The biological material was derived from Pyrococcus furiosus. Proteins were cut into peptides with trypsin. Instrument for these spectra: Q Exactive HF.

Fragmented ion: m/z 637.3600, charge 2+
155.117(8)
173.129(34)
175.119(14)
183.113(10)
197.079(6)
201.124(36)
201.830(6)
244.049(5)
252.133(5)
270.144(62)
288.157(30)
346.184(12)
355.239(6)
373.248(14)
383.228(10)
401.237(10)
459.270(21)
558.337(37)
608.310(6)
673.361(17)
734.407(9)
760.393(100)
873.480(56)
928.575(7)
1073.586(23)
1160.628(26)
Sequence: ISSIISDVIGNR (very strong)
Elemental formula: C54H96N16O19
Calculated monoisotopic mass: 1272.7038 Da
Intensity explained: 90%
Cleavages seen: 10 of 11
Protein match: ORC1/DEAH AAA+ ATPase domain-containing protein (PF0128, Q8U4G0)
Measured neutral mass: 1272.705 Da
Peak identities: 173.129 [a2], 175.119 [y1], 183.113 [b2-H2O], 201.124 [b2], 270.144 [b3-H2O], 288.157 [b3], 346.184 [y3], 373.248 [a4], 383.228 [b4-H2O], 401.237 [b4], 459.270 [y4], 558.337 [y5], 673.361 [y6], 760.393 [y7], 873.480 [y8], 1073.586 [y10], 1160.628 [y11]